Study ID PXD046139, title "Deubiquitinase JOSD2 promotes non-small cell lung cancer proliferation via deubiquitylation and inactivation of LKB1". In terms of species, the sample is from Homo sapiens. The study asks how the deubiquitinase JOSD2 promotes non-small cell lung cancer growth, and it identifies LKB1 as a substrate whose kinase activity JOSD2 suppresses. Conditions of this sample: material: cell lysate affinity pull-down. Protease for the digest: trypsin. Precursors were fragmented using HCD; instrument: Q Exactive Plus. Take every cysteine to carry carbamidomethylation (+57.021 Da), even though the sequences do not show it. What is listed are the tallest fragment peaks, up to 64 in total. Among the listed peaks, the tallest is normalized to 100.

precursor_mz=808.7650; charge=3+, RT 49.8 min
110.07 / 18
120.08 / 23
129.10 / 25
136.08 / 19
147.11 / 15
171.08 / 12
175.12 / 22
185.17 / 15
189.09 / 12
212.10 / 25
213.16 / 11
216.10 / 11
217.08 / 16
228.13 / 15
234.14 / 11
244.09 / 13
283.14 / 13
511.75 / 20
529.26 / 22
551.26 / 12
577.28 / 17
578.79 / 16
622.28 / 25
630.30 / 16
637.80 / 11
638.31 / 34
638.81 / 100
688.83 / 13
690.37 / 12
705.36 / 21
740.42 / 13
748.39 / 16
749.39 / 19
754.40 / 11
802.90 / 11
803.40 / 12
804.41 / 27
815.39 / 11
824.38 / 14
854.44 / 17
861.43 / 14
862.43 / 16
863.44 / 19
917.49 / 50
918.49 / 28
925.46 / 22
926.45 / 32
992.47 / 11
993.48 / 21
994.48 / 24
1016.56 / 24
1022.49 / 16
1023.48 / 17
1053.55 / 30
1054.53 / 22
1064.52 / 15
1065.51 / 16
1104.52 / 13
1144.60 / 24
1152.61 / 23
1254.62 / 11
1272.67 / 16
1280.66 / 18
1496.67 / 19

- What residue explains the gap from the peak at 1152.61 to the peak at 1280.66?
  The two peaks differ by 128.05; this matches glutamine (Q), residue mass 128.06.

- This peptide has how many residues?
  Its length is 22 residues.

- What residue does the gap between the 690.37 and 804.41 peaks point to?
  The gap amounts to 114.04; the matching residue is asparagine (N) at residue mass 114.04.

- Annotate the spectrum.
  {"y1": 175.12, "y4": 577.28, "y5": 690.37, "y6": 804.41, "y7": 917.49, "y8": 1016.56, "y9": 1144.60, "y10": 1272.67, "b7": 740.42, "b9": 854.44, "b11": 1053.55, "b12": 1152.61, "b13": 1280.66, "b15^2+": 754.40, "b2-NH3^2+": 120.08}

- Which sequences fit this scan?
  RVAAQVDGGAQVQQVLNIECLR
How sure: high, 99%

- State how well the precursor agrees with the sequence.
  Expected m/z 808.7641; deviation +1.2 ppm.

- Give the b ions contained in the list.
  b7, b9, b11, b12, b13 and b15.

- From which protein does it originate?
  AP-2 complex subunit alpha-1 (AP2A1, O95782), residues 811 to 832.

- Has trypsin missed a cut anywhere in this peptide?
  Yes, 1; the enzyme did not cut after R1.